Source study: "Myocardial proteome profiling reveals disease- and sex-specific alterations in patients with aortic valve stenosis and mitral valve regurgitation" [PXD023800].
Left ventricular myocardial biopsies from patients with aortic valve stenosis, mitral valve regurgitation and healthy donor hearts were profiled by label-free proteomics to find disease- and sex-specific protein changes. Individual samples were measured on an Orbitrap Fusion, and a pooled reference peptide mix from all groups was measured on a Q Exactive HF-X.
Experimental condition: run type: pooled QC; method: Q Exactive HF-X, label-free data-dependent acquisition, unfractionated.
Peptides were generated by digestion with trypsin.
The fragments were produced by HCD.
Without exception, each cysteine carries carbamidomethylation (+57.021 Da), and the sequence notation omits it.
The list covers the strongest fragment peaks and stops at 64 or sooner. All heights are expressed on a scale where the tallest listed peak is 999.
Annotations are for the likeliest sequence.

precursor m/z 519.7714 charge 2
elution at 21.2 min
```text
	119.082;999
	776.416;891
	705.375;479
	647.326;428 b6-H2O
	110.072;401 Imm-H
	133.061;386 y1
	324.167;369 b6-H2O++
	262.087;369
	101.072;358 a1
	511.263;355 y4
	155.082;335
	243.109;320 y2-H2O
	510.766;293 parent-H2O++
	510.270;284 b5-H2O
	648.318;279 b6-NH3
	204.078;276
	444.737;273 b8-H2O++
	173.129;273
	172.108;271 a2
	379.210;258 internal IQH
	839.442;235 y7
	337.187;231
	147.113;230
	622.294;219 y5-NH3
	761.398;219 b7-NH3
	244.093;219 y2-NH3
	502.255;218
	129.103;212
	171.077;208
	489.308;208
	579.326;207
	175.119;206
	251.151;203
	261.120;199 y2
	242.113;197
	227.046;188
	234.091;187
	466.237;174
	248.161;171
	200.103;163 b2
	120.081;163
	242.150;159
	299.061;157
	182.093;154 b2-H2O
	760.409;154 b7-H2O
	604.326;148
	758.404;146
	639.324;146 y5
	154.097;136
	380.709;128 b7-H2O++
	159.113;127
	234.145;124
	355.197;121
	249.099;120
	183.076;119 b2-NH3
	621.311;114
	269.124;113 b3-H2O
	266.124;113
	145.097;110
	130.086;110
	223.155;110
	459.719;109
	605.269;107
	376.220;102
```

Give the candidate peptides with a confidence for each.
QASIQHIQN - 0.99

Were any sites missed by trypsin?
None were missed.

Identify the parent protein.
ATP synthase peripheral stalk subunit b, mitochondrial (ATP5PB, P24539), residues 140 to 148.